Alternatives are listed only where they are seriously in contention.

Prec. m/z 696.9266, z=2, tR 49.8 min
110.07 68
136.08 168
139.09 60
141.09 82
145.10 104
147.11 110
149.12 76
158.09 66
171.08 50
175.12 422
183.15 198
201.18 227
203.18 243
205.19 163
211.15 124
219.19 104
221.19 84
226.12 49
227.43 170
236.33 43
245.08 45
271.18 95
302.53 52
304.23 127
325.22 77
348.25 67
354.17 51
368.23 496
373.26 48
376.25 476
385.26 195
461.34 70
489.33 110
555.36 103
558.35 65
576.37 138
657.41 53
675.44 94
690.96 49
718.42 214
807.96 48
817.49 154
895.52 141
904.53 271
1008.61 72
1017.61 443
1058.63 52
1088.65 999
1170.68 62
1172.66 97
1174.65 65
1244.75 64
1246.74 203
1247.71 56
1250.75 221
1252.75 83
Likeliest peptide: [+304.2054]-ALSVYGLPIR
Confidence: almost certain
Calculated monoisotopic mass: 1391.8443 Da; Precursor mass error: -4.1 ppm; Share of listed intensity explained: 51%; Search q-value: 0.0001; Organism: Capra hircus; Observed mass: 1391.839 Da; Order not shown by the fragments: P8-I9
Matched peaks:
m/z 175.12: y1+
m/z 385.26: y3+
m/z 555.36: y5+
m/z 718.42: y6+
m/z 817.49: y7+
m/z 904.53: y8+
m/z 1017.61: y9+
m/z 376.25: b1+
m/z 489.33: b2+
m/z 576.37: b3+
m/z 675.44: b4+
m/z 895.52: b6+
m/z 1008.61: b7+
m/z 158.09: y1-NH3+
m/z 271.18: y2-NH3+
m/z 368.23: y3-NH3+
m/z 558.35: b3-H2O+
m/z 657.41: b4-H2O+
m/z 348.25: a1+
m/z 461.34: a2+
m/z 183.15: int(LP-CO)
m/z 211.15: int(LP)
m/z 136.08: imm Y

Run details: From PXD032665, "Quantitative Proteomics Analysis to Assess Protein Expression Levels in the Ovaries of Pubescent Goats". Sample from Capra hircus. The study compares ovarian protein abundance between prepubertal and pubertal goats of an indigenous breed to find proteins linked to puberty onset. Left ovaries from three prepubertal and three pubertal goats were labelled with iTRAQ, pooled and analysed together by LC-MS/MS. Experimental condition: strain: Anhui white goat; material: ovary; itraq mix: prepubertal and pubertal ovaries. Digested with trypsin. Run on Q Exactive HF.